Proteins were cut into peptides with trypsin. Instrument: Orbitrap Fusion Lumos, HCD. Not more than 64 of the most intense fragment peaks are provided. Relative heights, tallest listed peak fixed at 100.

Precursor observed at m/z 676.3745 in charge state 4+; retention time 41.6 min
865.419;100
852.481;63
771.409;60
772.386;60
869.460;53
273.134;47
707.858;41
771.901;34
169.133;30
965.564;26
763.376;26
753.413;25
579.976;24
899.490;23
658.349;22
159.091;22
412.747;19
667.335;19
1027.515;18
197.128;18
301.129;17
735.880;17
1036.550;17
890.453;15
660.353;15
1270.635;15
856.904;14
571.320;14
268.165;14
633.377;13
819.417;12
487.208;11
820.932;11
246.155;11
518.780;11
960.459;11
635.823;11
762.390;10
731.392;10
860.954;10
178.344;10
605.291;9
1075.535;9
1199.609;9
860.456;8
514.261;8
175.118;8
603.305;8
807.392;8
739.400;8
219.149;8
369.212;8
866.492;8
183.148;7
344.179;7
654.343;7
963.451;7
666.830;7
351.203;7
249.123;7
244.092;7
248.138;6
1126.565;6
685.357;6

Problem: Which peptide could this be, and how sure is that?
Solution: LPEKADVVIPVATVSGVHATINTNEK
Posterior probability: 99%
Next best: none

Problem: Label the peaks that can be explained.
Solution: a_2 at 183.15 | internal PVA at 268.17 | internal PVAT at 369.21 | y_9^2+ at 514.26 | y_17^3+ at 579.98 | y_5 at 605.29 | y_12^2+ at 635.82 | b_6 at 654.34 | y_13^2+ at 685.36 | y_14^2+ at 735.88 | b_7 at 753.41 | y_15-H2O^2+ at 762.39 | y_7 at 819.42 | y_16^2+ at 820.93 | b_8 at 852.48 | y_17-H2O^2+ at 860.46 | y_17-NH3^2+ at 860.95 | y_17^2+ at 869.46 | y_8 at 890.45 | b_9 at 965.56 | y_9 at 1027.52 | y_12 at 1270.64
Probable second peptide in the scan: NWWEGSAYHQLSPVEAR, charge 3, m/z 677.32; its peaks: y_1 at 175.12 | y_2 at 246.16 | b_2 at 301.13 | b_3 at 487.21 | y_5 at 571.32 | y_6 at 658.35 | y_8 at 899.49 | y_9 at 1036.55 | y_10 at 1199.61